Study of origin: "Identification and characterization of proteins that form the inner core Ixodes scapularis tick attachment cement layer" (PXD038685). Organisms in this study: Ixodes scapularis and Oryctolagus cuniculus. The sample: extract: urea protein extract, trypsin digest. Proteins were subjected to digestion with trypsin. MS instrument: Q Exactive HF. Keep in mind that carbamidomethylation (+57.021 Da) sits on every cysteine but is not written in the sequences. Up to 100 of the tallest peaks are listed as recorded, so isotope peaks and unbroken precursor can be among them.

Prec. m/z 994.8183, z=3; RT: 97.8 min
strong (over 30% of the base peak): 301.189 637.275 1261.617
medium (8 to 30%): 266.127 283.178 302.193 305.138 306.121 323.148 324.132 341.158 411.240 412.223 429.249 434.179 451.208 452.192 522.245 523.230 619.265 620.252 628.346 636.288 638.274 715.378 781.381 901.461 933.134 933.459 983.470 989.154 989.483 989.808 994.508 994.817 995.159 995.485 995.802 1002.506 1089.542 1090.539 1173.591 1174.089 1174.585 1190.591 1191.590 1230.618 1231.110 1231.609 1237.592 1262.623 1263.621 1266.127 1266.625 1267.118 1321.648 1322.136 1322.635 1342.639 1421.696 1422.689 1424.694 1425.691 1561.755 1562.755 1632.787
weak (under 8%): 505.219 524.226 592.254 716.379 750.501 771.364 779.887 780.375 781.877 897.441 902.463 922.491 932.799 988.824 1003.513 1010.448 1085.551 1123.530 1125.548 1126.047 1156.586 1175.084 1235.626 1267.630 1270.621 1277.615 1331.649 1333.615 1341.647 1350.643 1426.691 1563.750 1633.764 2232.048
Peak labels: y3+ +PGK (301.189), y4+ +Q (429.249), y6+ +AQ (628.346), y7+ +S (715.378), y8+ +W (901.461), y9+ +T (1002.506), y10+ +S (1089.542), y11+ +T (1190.591), y12+ +A (1261.617), y13+ +Y (1424.694), y14+ +H (1561.755), y14++ (781.381), y15+ +A (1632.787), y21++ (1173.591), y22++ +N (1230.618), y23++ +A (1266.127), b3+ +ANH (323.148), b4+ +Q[Deamidated] (452.192), b5+ +A (523.230), b6+ +N (637.275), b9+ +PEF (1010.448), b10+ +L (1123.530), b12+ +NL (1350.643), b13+ +A (1421.696), b14++ +H (779.887), b23++ (1277.615), b24++ +Q (1341.647), y3-H2O+ (283.178), y4-H2O+ (411.240), y4-NH3+ (412.223), y24-H2O++ (1321.648), b3-H2O+ (305.138), b3-NH3+ (306.121), b4-H2O+ (434.179), b5-H2O+ (505.219), b6-H2O+ (619.265), b6-NH3+ (620.252), b14-NH3++ (771.364), parent-H2O+++ (988.824), parent-NH3+++ (989.154), parent+++ (994.817), y3+ iso1 (302.193), b6+ iso1 (638.274), y7+ iso1 (716.379), y14++ iso1 (781.877), y8+ iso1 (902.463), parent-NH3+++ iso1 (989.483), parent+++ iso1 (995.159), parent+++ iso2 (995.485), y9+ iso1 (1003.513), y10+ iso1 (1090.539), y21++ iso1 (1174.089), y21++ iso2 (1174.585), y21++ iso3 (1175.084), y11+ iso1 (1191.590), y22++ iso1 (1231.110), y22++ iso2 (1231.609), y12+ iso1 (1262.623), y12+ iso2 (1263.621), y23++ iso1 (1266.625), y23++ iso2 (1267.118), y23++ iso3 (1267.630), b13+ iso1 (1422.689), y13+ iso1 (1425.691), y13+ iso2 (1426.691), y14+ iso1 (1562.755), y14+ iso2 (1563.750)
Match: ANHQ[Deamidated]ANPEFLNLAHYATSTWSAQQPGK
Probability: 55%
Other possibilities: AN[Deamidated]HQANPEFLNLAHYATSTWSAQQPGK (30%); ANHQAN[Deamidated]PEFLNLAHYATSTWSAQQPGK (10%)
Neutral mass: 2981.433 Da